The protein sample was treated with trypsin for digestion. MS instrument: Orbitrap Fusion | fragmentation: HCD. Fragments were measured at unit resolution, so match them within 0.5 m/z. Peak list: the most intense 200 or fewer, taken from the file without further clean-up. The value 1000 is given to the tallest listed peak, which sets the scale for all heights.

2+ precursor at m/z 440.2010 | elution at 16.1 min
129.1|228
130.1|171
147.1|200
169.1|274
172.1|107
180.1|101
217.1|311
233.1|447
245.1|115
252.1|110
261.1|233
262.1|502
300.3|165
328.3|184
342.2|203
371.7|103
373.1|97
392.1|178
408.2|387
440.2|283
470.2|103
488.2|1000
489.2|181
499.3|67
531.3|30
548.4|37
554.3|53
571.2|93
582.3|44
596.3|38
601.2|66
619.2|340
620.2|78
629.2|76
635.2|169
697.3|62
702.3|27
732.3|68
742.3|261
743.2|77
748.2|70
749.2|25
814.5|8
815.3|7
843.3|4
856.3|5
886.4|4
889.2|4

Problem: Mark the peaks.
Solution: 129.1 -> y1-H2O | 147.1 -> y1 | 233.1 -> a2 | 245.1 -> y2-NH3 or y4 2+ | 261.1 -> b2 | 262.1 -> y2 | 373.1 -> y3-H2O | 392.1 -> b3 | 470.2 -> y4-H2O | 488.2 -> y4 | 619.2 -> y5 | 620.2 -> y5 M+1 | 732.3 -> y6

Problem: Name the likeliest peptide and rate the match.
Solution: M(+15.99)LMPEDK
P(correct): 85%
Competing matches: MLM(+15.99)PEDK, 10%

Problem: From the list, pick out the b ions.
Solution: b2 and b3.

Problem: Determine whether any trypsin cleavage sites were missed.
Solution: No.